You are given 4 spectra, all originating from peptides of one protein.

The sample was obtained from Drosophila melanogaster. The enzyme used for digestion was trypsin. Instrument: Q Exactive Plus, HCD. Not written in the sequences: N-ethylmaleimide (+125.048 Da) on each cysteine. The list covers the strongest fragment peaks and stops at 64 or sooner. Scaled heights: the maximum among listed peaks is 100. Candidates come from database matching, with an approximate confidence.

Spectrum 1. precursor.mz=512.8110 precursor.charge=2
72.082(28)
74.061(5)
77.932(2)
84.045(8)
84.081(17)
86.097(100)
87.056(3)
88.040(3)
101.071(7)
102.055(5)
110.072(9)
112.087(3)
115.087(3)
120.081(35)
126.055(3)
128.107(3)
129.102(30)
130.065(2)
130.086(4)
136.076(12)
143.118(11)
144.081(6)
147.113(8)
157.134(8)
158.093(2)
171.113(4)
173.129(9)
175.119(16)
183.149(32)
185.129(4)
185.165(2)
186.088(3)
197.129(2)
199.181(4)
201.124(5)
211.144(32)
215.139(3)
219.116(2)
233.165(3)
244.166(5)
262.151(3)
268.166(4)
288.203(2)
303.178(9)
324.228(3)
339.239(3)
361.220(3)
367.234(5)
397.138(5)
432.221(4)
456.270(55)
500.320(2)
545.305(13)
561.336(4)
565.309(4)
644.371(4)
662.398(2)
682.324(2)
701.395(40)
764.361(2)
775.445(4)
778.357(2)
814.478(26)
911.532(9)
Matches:
1) LPLGVLEQR (0.99)
Assignments:
m/z 86.10: imm L/I
m/z 456.27: y8++
m/z 701.40: y6
m/z 211.14: b2
m/z 183.15: a2
m/z 72.08: imm V
m/z 814.48: y7
m/z 175.12: y1
m/z 545.31: y4
m/z 143.12: int. LG-CO
m/z 911.53: y8
m/z 303.18: y2
m/z 84.05: imm E-H2O
m/z 101.07: imm Q
m/z 367.23: int. PLGV
m/z 102.06: imm E
m/z 268.17: int. PLG
m/z 171.11: int. LG
m/z 644.37: y5
m/z 432.22: y3
m/z 324.23: b3
m/z 112.09: imm R-NH3
m/z 158.09: y1-NH3

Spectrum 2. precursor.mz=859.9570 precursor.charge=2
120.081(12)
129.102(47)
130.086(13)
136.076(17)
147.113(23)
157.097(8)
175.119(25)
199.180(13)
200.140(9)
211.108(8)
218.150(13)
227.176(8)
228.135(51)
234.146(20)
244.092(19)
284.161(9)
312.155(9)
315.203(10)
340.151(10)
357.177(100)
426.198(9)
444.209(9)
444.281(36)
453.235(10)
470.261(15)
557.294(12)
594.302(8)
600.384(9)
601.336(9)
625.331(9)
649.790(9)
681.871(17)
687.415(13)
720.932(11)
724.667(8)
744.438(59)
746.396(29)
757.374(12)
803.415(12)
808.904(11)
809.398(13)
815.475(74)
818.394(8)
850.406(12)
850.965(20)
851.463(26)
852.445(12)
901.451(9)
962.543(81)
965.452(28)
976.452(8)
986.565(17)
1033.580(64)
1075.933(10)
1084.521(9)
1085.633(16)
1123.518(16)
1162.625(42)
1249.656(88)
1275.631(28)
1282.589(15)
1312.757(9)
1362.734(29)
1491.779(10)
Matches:
1) LNELSEAFAGSRPLSK (0.99)
Assignments:
m/z 357.18: b3
m/z 1249.66: y12
m/z 962.54: y9
m/z 815.48: y8
m/z 1033.58: y10
m/z 744.44: y7
m/z 228.14: b2
m/z 129.10: y1-H2O
m/z 1162.63: y11
m/z 444.28: y4
m/z 746.40: y14++
m/z 1362.73: y13
m/z 1275.63: b12
m/z 147.11: y1
m/z 234.15: y2
m/z 244.09: int. NE
m/z 681.87: y13++
m/z 470.26: b4
m/z 130.09: y1-NH3
m/z 687.42: y6
m/z 757.37: b7
m/z 120.08: imm F
m/z 557.29: b5
m/z 803.42: y15++
m/z 1491.78: y14
m/z 340.15: b3-NH3
m/z 453.24: b4-NH3
m/z 625.33: y12++
m/z 600.38: y5
m/z 444.21: int. NELS
m/z 200.14: a2
m/z 211.11: b2-NH3

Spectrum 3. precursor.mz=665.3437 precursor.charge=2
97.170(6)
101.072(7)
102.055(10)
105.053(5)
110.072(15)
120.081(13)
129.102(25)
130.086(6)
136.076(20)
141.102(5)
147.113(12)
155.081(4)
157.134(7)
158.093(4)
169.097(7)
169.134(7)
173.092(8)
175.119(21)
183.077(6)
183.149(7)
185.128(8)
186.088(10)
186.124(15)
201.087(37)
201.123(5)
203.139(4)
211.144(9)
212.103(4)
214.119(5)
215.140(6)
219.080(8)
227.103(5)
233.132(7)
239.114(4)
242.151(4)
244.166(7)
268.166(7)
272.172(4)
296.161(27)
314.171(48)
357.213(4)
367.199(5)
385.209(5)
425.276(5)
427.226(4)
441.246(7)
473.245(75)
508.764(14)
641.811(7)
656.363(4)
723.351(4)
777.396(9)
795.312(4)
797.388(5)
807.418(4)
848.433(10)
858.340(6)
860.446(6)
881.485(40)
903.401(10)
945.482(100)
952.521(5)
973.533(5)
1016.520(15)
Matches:
1) EALAPAGM(ox)VGLER (0.99)
Assignments:
m/z 945.48: y9
m/z 473.25: y9++
m/z 314.17: b3
m/z 881.49: y9-CH4SO
m/z 201.09: b2
m/z 296.16: b3-H2O
m/z 175.12: y1
m/z 1016.52: y10
m/z 508.76: y10++
m/z 848.43: y8
m/z 102.06: a1
m/z 777.40: y7
m/z 173.09: a2
m/z 185.13: int. AL
m/z 157.13: int. AL-CO
m/z 169.10: int. AP
m/z 441.25: y9-CH4SO++
m/z 183.08: b2-H2O
m/z 141.10: int. AP-CO
m/z 367.20: b4-H2O
m/z 952.52: y10-CH4SO
m/z 385.21: b4
m/z 158.09: y1-NH3
m/z 357.21: a4

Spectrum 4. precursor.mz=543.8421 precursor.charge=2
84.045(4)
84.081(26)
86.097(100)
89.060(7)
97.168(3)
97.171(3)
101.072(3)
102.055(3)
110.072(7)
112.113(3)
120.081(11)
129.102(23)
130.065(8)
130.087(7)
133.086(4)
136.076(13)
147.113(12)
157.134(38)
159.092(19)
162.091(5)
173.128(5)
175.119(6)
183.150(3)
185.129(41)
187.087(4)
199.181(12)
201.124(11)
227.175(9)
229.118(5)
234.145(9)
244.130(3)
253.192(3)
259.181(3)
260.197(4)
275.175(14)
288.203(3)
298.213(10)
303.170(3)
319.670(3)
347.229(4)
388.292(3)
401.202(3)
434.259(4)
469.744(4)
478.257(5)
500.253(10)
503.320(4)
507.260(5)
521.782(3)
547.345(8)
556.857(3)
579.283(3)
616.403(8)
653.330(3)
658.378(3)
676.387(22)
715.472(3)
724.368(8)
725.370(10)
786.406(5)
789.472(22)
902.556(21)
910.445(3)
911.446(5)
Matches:
1) ALLLELSLSK (0.99)
Assignments:
m/z 86.10: imm L/I
m/z 185.13: b2
m/z 157.13: a2
m/z 84.08: imm K-NH3
m/z 129.10: y1-H2O
m/z 789.47: y7
m/z 676.39: y6
m/z 902.56: y8
m/z 199.18: int. LL-CO
m/z 147.11: y1
m/z 201.12: int. LS
m/z 298.21: b3
m/z 227.18: int. LL
m/z 234.15: y2
m/z 547.35: y5
m/z 130.09: y1-NH3
m/z 173.13: int. LS-CO
m/z 84.05: imm E-H2O
m/z 434.26: y4
m/z 347.23: y3
m/z 658.38: y6-H2O
m/z 102.06: imm E

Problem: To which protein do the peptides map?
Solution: WASH complex subunit homolog 5 (Strump, Q9VUY8).

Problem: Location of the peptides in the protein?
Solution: LNELSEAFAGSRPLSK (470-485), EALAPAGMVGLER (894-906), ALLLELSLSK (1018-1027), LPLGVLEQR (1166-1174).

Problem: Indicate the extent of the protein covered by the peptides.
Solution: That is 48 of 1191 residues, so 4%.